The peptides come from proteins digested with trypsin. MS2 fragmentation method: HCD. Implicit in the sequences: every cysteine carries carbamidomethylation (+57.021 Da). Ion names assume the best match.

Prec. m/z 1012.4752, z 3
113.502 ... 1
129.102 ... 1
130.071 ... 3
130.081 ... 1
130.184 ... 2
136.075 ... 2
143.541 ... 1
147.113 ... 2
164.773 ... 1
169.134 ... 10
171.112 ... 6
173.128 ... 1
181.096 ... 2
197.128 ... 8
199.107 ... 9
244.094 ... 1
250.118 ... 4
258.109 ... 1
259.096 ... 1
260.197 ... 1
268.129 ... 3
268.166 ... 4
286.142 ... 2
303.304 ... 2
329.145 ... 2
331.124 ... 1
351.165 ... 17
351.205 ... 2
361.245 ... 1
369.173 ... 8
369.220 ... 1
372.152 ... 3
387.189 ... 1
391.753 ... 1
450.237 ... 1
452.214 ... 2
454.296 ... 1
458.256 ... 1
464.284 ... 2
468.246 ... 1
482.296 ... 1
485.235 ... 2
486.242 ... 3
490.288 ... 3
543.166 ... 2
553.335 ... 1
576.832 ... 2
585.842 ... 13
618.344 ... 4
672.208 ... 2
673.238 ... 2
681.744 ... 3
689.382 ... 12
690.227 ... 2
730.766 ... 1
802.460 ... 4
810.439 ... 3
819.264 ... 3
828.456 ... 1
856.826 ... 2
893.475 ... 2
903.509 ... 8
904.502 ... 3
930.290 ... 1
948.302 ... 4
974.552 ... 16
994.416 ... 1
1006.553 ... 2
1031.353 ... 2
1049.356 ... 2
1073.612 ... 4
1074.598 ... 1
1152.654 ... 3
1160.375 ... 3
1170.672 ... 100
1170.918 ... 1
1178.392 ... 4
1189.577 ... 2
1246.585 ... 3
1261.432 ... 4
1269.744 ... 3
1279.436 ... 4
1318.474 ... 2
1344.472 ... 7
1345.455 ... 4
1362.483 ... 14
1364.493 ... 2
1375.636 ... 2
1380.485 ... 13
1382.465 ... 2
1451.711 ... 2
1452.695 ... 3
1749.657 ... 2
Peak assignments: 147.113: y1+; 260.197: y2+; 361.245: y3+; 490.288: y4+; 618.344: y5+; 689.382: y6+; 802.460: y7+; 903.509: y8+; 974.552: y9+; 1073.612: y10+; 1170.672: y11+; 585.842: y11++; 1269.744: y12+; 828.456: y16++; 331.124: b4+; 690.227: b7+; 819.264: b8+; 948.302: b9+; 1049.356: b10+; 1178.392: b11+; 1279.436: b12+; 1380.485: b13+; 129.102: y1-H2O+; 1152.654: y11-H2O+; 576.832: y11-H2O++; 543.166: b6-H2O+; 672.208: b7-H2O+; 930.290: b9-H2O+; 1031.353: b10-H2O+; 1160.375: b11-H2O+; 1261.432: b12-H2O+; 1362.483: b13-H2O+; 169.134: int(VP-CO); 171.112: int(VA); 181.096: int(TP-H2O); 197.128: int(VP); 199.107: int(TP); 258.109: int(QE); 268.129: int(PTS-H2O); 268.166: int(PVA); 286.142: int(PTS); 329.145: int(AQE); 387.189: int(TPTS); 482.296: int(PVATI); 553.335: int(PVATIA)
Assignment: GSGEDDEEETETTPTSTVPVATIAQETLK
Est. probability: 99%
Mods: none
Formula: C125H203N31O56
Precursor mass error: +1.6 ppm
Bonds covered: 20 of 28
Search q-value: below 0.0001
Order not shown by the fragments: G1-E4, D5-E7, P14-T17